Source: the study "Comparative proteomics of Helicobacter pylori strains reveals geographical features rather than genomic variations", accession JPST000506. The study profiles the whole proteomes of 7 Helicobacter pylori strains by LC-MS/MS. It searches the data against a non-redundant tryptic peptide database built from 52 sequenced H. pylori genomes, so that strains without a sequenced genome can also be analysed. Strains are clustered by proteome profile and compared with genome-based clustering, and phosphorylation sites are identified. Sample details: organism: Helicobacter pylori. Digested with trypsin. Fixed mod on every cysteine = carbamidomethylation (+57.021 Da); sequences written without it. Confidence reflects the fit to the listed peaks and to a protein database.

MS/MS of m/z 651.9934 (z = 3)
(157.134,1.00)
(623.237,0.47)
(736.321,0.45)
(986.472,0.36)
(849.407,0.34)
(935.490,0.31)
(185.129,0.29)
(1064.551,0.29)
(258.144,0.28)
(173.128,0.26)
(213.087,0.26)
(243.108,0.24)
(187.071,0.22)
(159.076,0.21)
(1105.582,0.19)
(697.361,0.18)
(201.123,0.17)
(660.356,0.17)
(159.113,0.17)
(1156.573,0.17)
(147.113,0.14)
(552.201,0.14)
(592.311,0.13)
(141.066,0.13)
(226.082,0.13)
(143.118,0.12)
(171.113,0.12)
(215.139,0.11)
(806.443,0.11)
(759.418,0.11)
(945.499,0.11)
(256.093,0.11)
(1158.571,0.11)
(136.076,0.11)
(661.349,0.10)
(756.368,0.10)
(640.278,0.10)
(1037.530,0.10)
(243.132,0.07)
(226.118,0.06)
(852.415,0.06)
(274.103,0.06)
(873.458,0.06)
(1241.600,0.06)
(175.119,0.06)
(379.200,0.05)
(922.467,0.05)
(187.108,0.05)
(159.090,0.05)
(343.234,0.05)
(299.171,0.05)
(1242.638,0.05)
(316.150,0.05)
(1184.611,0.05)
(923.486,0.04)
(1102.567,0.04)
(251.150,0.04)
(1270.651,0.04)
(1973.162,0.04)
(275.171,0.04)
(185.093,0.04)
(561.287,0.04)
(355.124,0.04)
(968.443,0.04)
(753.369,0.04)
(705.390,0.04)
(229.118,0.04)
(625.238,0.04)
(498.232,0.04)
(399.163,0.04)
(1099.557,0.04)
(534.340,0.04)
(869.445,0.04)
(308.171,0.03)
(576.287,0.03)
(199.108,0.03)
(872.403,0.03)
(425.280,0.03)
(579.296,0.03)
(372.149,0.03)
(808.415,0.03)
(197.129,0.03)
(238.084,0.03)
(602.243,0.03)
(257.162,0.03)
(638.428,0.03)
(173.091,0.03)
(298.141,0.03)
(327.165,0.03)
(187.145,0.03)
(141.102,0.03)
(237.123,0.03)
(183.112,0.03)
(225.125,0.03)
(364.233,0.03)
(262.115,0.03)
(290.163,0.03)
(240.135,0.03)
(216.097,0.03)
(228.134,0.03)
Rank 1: AINQEELGLHLIACCGR
Confidence: 0.99
PTMs: only the fixed ones; Chemical formula: C81H136N26O26S2; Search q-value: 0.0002; Order taken from the database: A1-I2, Q4-L7, C14-G16
Ion assignments: 157.134 a2, 175.119 y1, 185.129 b2, 299.171 b3, 308.171 int. GLH, 364.233 int. LHL, 372.149 int. NQE, 552.201 y4, 623.237 y5, 736.321 y6, 849.407 y7, 986.472 y8, 1099.557 y9, 1156.573 y10